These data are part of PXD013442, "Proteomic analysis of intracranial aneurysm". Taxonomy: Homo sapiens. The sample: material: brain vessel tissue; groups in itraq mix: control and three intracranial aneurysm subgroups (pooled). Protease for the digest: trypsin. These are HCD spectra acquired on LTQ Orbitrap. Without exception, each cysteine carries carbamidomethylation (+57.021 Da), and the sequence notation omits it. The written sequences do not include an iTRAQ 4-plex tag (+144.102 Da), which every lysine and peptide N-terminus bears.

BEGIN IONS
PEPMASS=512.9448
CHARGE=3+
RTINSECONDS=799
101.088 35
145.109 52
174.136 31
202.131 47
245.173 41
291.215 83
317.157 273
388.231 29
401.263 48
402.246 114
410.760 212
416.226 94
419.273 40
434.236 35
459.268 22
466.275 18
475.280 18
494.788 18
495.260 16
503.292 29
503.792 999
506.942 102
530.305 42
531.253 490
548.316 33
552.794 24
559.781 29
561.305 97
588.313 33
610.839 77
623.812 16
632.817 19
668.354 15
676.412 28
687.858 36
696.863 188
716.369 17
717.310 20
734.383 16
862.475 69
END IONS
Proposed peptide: GDVN(+0.98)GEKEQK
Reliability: 99%
Modifications: deamidation on N4
Mass error: -2.0 ppm
Matched intensity: 86%
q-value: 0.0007
Labelled peaks: {"145.11": "whole tag", "174.14": "a1", "202.13": "b1", "291.22": "y1", "317.16": "b2", "388.23": "a3", "401.26": "y2-H2O", "402.25": "y2-NH3", "410.76": "y4^2+", "416.23": "b3", "419.27": "y2", "459.27": "int. GEK", "466.28": "y5-H2O^2+", "475.28": "y5^2+", "494.79": "y6-H2O^2+", "495.26": "b7^2+", "503.79": "y6^2+", "506.94": "p-H2O^3+", "530.31": "y3-H2O", "531.25": "b4", "548.32": "y3", "552.79": "y7-NH3^2+", "559.78": "b8^2+", "561.31": "y7^2+", "588.31": "int. GEKE", "610.84": "y8^2+", "623.81": "b9^2+", "668.35": "y9^2+", "717.31": "b6"}